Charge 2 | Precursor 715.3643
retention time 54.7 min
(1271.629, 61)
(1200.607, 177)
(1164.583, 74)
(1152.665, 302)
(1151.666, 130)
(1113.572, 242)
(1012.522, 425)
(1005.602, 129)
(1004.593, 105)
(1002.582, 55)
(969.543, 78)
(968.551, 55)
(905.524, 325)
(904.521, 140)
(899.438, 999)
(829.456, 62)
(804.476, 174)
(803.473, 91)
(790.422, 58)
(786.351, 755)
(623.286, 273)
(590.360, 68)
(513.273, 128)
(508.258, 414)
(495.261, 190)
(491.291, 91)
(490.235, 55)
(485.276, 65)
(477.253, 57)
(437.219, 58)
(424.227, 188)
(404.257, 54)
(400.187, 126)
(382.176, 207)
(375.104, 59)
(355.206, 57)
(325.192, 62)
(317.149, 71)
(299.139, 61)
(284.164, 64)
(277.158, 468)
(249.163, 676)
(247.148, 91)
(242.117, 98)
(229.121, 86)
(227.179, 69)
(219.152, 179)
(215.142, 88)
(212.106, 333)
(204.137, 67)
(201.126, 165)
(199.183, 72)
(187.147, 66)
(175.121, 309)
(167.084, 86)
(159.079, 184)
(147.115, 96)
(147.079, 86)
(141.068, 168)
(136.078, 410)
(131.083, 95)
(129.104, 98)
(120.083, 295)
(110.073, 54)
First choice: GTASTILYDAFDR
Est. probability: 0.99
Modifications: none
Chemical formula: C63H96N16O22
Precursor mass error: +17.8 ppm
Cleavages seen: 10 of 12
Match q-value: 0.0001
From protein: Small ribosomal subunit protein uS7 (rpsG, A0AB35G099)
Taxon: Leuconostoc gelidum
Precursor neutral mass: 1428.714 Da
Stretches of unproven order: G1-T2, F11-D12
Peaks accounted for: 175.121 [y1]; 437.219 [y3]; 508.258 [y4]; 623.286 [y5]; 786.351 [y6]; 899.438 [y7]; 1012.522 [y8]; 1113.572 [y9]; 1200.607 [y10]; 159.079 [b2]; 317.149 [b4]; 141.068 [b2-H2O]; 212.106 [b3-H2O]; 299.139 [b4-H2O]; 400.187 [b5-H2O]; 513.273 [b6-H2O]; 131.083 [a2]; 187.147 [int TI-CO]; 199.183 [int IL-CO]; 215.142 [int TI]; 227.179 [int IL]; 120.083 [imm F]; 136.078 [imm Y]
Looks chimeric with: YIFVTGGVVSSLGK (2+, m/z 713.91): 147.115 [y1]; 204.137 [y2]; 277.158 [b2]; 404.257 [y4]; 424.227 [b3]; 491.291 [y5]; 590.360 [y6]; 803.473 [y9]; 904.521 [y10]

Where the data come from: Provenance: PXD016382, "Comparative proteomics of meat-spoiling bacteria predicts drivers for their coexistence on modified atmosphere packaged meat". Sample details: material: bacterial cells; medium: meat simulation medium; time: exponential growth phase. For digestion, trypsin was used. Spectra were recorded on Q Exactive HF-X using HCD fragmentation.